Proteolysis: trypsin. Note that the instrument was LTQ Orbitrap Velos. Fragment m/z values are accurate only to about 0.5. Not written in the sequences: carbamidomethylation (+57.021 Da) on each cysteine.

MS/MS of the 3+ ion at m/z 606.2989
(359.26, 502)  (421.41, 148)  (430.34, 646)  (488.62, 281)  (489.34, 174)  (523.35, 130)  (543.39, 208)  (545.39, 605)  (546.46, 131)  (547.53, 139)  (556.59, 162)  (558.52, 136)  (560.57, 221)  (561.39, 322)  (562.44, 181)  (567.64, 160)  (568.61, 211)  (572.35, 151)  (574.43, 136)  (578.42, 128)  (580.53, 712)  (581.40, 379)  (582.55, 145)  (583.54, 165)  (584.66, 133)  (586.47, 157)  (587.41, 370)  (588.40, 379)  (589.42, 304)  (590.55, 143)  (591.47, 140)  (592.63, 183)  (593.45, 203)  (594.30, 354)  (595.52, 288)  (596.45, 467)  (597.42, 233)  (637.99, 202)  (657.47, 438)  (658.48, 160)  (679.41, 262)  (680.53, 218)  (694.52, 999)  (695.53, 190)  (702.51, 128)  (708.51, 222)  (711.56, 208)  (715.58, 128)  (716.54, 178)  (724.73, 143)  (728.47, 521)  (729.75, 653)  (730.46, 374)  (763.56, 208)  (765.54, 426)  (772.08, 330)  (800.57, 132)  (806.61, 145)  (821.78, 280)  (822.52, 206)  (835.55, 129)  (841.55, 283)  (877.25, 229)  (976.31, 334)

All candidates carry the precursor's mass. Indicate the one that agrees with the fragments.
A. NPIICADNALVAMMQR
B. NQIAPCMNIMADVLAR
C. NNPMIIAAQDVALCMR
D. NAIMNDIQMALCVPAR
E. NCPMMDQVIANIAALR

Answer: E

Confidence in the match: high
Fragment matches:
359.26,y3
430.34,y4
543.39,y5
657.47,y6
728.47,y7
841.55,y8
421.41,y8++
592.63,y11++
772.08,y14++
877.25,b7
976.31,b8
488.62,b8++
545.39,b9++
637.99,b11++
694.52,b12++
729.75,b13++
765.54,b14++
658.48,y6 isotope